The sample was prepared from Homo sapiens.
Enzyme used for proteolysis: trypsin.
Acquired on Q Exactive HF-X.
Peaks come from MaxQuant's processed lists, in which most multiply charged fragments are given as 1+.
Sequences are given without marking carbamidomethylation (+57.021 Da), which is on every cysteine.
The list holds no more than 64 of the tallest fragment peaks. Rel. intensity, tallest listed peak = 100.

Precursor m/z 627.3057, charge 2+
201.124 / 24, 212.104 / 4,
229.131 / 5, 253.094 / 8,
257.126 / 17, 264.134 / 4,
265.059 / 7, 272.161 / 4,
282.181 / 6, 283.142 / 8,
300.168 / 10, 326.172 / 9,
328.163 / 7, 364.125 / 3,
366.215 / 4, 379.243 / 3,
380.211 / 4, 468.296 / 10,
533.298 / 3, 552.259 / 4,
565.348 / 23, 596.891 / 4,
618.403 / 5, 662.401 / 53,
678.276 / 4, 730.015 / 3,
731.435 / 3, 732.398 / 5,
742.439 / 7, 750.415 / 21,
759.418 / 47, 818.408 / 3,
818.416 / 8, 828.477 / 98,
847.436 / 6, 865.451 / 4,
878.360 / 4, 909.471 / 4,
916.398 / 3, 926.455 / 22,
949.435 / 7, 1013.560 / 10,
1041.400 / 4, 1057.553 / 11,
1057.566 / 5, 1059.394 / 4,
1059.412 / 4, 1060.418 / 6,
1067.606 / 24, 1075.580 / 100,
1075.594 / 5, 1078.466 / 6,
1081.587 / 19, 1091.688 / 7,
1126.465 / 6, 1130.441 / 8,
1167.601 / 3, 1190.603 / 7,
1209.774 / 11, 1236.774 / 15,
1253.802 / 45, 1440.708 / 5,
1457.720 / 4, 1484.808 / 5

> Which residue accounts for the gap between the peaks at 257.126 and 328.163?
Spacing 71.037 -> alanine (A), residue mass 71.037.

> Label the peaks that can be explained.
468.30 is y4, 565.35 is y5, 662.40 is y6, 926.46 is y8, 257.13 is b4, 328.16 is b5, 366.22 is y7-H3PO4++, 828.48 is y8-H3PO4, 1013.56 is y11-H3PO4, 229.13 is a4, 300.17 is a5, 283.14 is internal GGAP

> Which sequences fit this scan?
AAGGAPS[Phospho]PPPPVR
Estimated confidence: 99%

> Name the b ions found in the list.
b4 and b5.

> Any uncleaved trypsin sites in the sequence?
No missed cleavages.

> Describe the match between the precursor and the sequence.
Calc. m/z 627.3055, error +0.2 ppm.

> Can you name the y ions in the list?
y4, y5, y6 and y8.